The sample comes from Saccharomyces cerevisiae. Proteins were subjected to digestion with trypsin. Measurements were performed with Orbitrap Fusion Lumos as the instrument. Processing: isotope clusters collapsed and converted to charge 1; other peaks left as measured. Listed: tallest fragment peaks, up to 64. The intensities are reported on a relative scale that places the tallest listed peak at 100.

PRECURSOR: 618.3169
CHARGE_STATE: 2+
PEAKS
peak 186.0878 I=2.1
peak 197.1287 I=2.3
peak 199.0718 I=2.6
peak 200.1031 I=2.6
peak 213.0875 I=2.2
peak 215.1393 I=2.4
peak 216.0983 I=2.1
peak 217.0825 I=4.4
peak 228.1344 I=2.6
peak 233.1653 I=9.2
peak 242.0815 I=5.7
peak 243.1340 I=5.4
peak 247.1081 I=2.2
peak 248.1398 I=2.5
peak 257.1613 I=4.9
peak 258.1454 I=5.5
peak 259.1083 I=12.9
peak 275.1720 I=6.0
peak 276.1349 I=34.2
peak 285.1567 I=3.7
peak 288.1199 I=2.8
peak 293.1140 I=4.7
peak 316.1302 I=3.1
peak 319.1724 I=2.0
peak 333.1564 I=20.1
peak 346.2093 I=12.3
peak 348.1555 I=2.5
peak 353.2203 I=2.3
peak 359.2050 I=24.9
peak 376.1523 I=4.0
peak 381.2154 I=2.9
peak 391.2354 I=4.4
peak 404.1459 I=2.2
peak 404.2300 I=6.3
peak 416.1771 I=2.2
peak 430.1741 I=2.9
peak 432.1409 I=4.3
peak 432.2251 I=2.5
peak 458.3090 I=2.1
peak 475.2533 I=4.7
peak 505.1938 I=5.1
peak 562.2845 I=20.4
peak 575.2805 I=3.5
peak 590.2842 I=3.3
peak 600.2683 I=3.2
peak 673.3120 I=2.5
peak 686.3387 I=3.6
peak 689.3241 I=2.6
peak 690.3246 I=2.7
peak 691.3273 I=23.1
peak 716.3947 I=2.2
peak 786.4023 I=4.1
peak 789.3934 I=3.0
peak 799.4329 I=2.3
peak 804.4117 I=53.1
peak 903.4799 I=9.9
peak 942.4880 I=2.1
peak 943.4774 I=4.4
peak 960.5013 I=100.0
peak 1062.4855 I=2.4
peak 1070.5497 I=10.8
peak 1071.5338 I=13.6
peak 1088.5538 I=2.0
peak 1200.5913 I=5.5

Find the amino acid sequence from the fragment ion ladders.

Since the precursor at m/z 618.3169 has charge 2+, its neutral mass is 1234.619 Da.

We read the y series from the C-terminus, starting from water plus a proton (19.018):
y2 275.1720: +256.1542 = a gap, perhaps K + Q
y3 346.2093: +71.0373 = A
y4 475.2533: +129.0440 = E
y5 562.2845: +87.0312 = S
y6 691.3273: +129.0428 = E
y7 804.4117: +113.0844 = L/I
y8 903.4799: +99.0682 = V
y9 960.5013: +57.0214 = G
y10 1088.5538: +128.0525 = Q
Step from the final y ion to the whole peptide (MH+): 147.07 = F

Start at 1.007 (a proton) and follow the b series from the N-terminus:
b2 276.1349: +275.1276 = a gap, perhaps F + Q, or K + M(+15.99)
b3 333.1564: +57.0215 = G
b4 432.2251: +99.0687 = V

Reading, N- to C-terminus: FQGVLESEA{256.1542} (unresolved stretches are given as masses). Read L as L or I.

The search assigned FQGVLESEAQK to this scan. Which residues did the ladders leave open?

256.1542 = QK (calculated 256.154)
Total: 1234.619 Da calculated, 1234.619 Da from the precursor.

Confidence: 0.99
Ions assigned: [(960.5013, "y9+"), (804.4117, "y7+"), (276.1349, "b2+"), (691.3273, "y6+"), (562.2845, "y5+"), (333.1564, "b3+"), (1071.5338, "y10-NH3+"), (259.1083, "b2-NH3+"), (346.2093, "y3+"), (1070.5497, "y10-H2O+"), (903.4799, "y8+"), (404.2300, "a4+"), (275.1720, "y2+"), (258.1454, "y2-NH3+"), (243.1340, "LE internal"), (257.1613, "y2-H2O+"), (475.2533, "y4+"), (217.0825, "ES internal"), (943.4774, "y9-NH3+"), (786.4023, "y7-H2O+"), (285.1567, "QGV internal"), (316.1302, "b3-NH3+"), (288.1199, "SEA internal"), (199.0718, "ES-H2O internal"), (200.1031, "AQ internal"), (248.1398, "a2+"), (673.3120, "y6-H2O+"), (432.2251, "b4+"), (215.1393, "LE-CO internal"), (416.1771, "SEAQ internal"), (942.4880, "y9-H2O+"), (186.0878, "QG internal"), (1088.5538, "y10+")]